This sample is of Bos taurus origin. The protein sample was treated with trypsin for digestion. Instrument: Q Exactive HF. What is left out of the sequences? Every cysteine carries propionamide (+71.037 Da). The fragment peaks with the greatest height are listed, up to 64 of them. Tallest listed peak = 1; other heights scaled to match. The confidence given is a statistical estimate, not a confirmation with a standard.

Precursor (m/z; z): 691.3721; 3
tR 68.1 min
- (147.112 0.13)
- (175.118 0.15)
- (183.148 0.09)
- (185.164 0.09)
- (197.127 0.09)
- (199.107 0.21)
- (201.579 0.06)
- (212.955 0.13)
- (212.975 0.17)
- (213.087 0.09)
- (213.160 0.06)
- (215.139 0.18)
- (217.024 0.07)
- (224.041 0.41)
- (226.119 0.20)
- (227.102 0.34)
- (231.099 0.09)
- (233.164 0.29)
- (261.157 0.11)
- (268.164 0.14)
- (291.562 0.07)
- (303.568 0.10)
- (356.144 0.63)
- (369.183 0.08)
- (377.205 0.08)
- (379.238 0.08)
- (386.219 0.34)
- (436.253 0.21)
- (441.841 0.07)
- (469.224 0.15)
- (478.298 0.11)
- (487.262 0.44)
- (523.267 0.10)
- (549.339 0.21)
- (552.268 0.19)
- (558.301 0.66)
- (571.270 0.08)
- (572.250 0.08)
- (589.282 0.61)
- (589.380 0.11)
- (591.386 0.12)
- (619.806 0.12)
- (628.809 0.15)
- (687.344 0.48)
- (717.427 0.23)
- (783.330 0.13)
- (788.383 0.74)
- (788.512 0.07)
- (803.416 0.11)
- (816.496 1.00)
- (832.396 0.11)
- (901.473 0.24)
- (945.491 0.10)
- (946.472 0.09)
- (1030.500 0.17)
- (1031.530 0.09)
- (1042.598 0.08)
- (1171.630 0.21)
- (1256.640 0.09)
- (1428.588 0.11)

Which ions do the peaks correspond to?
175.118	y1
386.219	y3
487.262	y4
558.301	y5
687.344	y6
788.383	y7
901.473	y8
1030.500	y9
628.809	y11^2
436.253	b4
549.339	b5
717.427	b7
816.496	b8
1042.598	b10
1171.630	b11
369.183	y3-NH3
571.270	y10-H2O^2
619.806	y11-H2O^2
183.148	a2
197.127	int(VP)
199.107	int(TP)
213.087	int(TE-H2O)
215.139	int(LT)
226.119	int(PQ)
227.102	int(PE)
231.099	int(TE)
268.164	int(PAV)
356.144	int(PEE)

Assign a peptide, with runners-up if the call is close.
LPQPLPAVPEELTEATPNR
Posterior probability: 0.99

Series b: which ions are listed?
b4, b5, b7, b8, b10 and b11.

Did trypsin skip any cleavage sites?
Missed sites: 0.

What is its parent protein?
Alpha-N-acetylglucosaminidase (NAGLU, G3MXZ7), residues 110 to 128.

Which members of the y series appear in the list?
y1, y3, y4, y5, y6, y7, y8, y9 and y11.